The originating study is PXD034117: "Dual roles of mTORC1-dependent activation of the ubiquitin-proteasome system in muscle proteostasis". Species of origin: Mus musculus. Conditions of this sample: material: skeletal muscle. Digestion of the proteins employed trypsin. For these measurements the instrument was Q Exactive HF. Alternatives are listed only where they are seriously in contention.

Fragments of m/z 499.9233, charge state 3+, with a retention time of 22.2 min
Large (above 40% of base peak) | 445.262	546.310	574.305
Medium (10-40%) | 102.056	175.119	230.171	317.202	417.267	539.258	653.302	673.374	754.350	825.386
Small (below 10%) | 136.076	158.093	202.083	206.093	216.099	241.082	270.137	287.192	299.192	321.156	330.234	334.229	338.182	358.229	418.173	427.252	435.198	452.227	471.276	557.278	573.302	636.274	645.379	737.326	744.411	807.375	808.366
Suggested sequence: [+229.1629]-SQEVATNSNYR
Assignment confidence: 99%
Mods: a TMT 6/10/11-plex tag on the N-terminus; Precursor error: +3.9 ppm; Bonds covered: 10 of 10; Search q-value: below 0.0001; From protein: Nebulin (Neb, A0A571BF58); Protein positions: 1635-1645; Taxon: Mus musculus; Stretches of unproven order: none
Peak labels: 574.305 b3, 445.262 b2, 546.310 a3, 317.202 b1, 673.374 b4, 825.386 y7, 754.350 y6, 175.119 y1, 653.302 y5, 102.056 immonium E, 539.258 y4, 230.171 whole tag, 417.267 a2, 202.083 int(NS), 136.076 immonium Y, 321.156 y2-17, 636.274 y5-17, 158.093 y1-17, 645.379 a4, 807.375 y7-18, 338.182 y2, 744.411 b5, 427.252 b2-18, 452.227 y3, 216.099 int(TN), 435.198 y3-17, 737.326 y6-17, 557.278 b3-17, 808.366 y7-17